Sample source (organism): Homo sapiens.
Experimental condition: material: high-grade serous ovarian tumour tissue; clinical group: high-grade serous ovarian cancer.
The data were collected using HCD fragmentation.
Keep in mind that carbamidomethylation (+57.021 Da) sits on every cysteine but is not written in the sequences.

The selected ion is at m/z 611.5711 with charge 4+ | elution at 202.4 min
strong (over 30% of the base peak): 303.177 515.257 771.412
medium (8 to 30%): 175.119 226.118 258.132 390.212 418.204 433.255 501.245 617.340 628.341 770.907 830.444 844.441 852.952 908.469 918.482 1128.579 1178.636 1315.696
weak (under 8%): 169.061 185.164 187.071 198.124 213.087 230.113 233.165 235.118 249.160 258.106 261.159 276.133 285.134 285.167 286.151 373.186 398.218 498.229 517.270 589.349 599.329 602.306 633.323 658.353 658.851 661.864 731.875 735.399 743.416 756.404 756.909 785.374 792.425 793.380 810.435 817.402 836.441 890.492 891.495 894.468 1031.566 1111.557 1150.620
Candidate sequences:
1. YLRPSPGFLFHPQFQLPDQR (99%)
Intensity explained: 84%; Cleavages seen: 14 of 19; Precursor neutral mass: 2442.255 Da; Order not shown by the fragments: Y1-R3, P4-S5, P6-G7, P12-Q13
Annotated peaks:
  175.119 y1
  303.177 y2
  418.204 y3
  515.257 y4
  258.132 y4++
  628.341 y5
  756.404 y6
  1128.579 y9
  633.323 y10++
  433.255 b3
  617.340 b5
  771.412 b7
  918.482 b8
  1031.566 b9
  1178.636 b10
  1315.696 b11
  658.353 b11++
  770.907 b13++
  844.441 b14++
  908.469 b15++
  285.167 y2-H2O
  286.151 y2-NH3
  498.229 y4-NH3
  1111.557 y9-NH3
  599.329 b5-H2O
  249.160 a2
  589.349 a5
  743.416 a7
  890.492 a8
  198.124 PQ-CO internal
  213.087 PD internal
  226.118 PQ internal
  233.165 FL-CO internal
  235.118 HP internal
  261.159 FL internal
  276.133 QF internal
  285.134 FH internal
  373.186 PQF internal
  398.218 LFH internal
  501.245 PQFQ internal
  658.851 b11++ isotope
  891.495 a8 isotope